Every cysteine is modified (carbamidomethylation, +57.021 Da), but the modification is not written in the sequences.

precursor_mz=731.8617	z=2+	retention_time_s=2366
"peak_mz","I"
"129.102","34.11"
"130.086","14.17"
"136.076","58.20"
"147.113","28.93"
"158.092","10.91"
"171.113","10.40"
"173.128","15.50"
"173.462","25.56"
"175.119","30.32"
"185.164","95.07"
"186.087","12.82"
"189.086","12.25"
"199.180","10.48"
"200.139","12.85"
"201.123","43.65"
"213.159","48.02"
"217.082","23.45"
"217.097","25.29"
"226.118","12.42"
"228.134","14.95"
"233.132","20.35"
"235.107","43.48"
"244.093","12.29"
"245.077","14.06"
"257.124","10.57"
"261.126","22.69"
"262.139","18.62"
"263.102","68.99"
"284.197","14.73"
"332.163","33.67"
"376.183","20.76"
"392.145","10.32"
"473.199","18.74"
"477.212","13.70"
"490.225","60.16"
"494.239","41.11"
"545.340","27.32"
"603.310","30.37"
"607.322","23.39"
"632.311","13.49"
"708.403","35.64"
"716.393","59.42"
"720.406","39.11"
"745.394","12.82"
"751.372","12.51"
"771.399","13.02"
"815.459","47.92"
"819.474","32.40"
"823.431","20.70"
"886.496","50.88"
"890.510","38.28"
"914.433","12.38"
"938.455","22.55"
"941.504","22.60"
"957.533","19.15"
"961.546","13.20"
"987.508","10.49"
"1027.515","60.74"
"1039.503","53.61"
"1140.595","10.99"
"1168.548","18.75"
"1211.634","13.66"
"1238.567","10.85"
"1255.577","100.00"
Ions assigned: 129.102 = y1-H2O, 130.086 = y1-NH3, 147.113 = y1, 235.107 = a2, 257.124 = internal-NAA, 262.139 = y2, 263.102 = b2, 284.197 = internal-AVL, 376.183 = y3, 392.145 = b3, 473.199 = y4-NH3, 490.225 = y4, 603.310 = y5, 716.393 = y6, 815.459 = y7, 886.496 = y8, 957.533 = y9
Suggested sequence: FDENAAVLINNDK
Confidence: very strong
Modifications: none; Chemical formula: C63H99N17O23; Explained intensity: 31%; Bonds covered: 11 of 12; Order not shown by the fragments: F1-D2

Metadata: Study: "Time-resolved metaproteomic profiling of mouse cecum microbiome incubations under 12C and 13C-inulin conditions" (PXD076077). Proteins were proteolysed with trypsin. Tandem mass spectra were obtained on Orbitrap Fusion by means of HCD fragmentation.